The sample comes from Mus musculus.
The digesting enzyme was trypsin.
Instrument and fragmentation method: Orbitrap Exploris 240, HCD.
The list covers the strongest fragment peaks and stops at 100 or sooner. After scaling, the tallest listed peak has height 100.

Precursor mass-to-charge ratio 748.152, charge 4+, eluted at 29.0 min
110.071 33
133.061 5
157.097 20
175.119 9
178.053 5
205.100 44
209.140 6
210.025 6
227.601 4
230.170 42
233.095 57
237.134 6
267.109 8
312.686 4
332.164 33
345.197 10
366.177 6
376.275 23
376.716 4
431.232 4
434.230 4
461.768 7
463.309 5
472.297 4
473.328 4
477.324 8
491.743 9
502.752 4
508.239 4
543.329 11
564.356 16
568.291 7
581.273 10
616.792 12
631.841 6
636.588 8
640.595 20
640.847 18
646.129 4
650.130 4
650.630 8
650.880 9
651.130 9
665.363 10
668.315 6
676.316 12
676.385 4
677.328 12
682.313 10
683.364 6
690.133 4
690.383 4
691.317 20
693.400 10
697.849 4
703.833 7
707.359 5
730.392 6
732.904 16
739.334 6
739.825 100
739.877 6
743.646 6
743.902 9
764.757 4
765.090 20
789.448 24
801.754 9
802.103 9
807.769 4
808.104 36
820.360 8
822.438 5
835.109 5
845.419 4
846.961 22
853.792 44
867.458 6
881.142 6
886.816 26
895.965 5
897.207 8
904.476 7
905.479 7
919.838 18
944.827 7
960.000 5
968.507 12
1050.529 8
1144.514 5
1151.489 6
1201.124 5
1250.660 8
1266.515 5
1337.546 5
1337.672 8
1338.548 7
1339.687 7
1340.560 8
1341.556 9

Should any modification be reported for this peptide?
Yes, as follows: a TMT 6/10/11-plex tag on K7, a TMT 6/10/11-plex tag on K13 and a TMT 6/10/11-plex tag on K21.

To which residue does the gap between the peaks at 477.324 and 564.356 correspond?
Taking the difference yields 87.032, in agreement with serine (S), residue mass 87.032.

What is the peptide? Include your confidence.
1) TMVVHEK[+229.1629]QDDLGK[+229.1629]GGNEESTK[+229.1629] 0.99

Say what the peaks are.
m/z 110.071: imm. H
m/z 205.100: a2+
m/z 209.140: internal VH-CO
m/z 230.170: tag ion
m/z 233.095: b2+
m/z 237.134: internal VH
m/z 267.109: internal HE
m/z 332.164: b3+
m/z 366.177: internal VHE
m/z 376.275: y1+
m/z 431.232: b4+
m/z 477.324: y2+
m/z 564.356: y3+
m/z 568.291: b5+
m/z 665.363: y18++++
m/z 690.133: y19++++
m/z 690.383: y19++++ isotope
m/z 693.400: y4+
m/z 697.849: b10-H2O++
m/z 730.392: internal EK[+229.1629]QD
m/z 732.904: y10++
m/z 743.646: p-H2O++++
m/z 743.902: p-NH3++++
m/z 765.090: y15+++
m/z 789.448: y11++
m/z 808.104: y16+++
m/z 822.438: y5+
m/z 846.961: y12++
m/z 853.792: y17+++
m/z 886.816: y18+++
m/z 895.965: y13-NH3++
m/z 904.476: y13++
m/z 919.838: y19+++
m/z 960.000: y14-NH3++
m/z 968.507: y14++
m/z 1050.529: y8+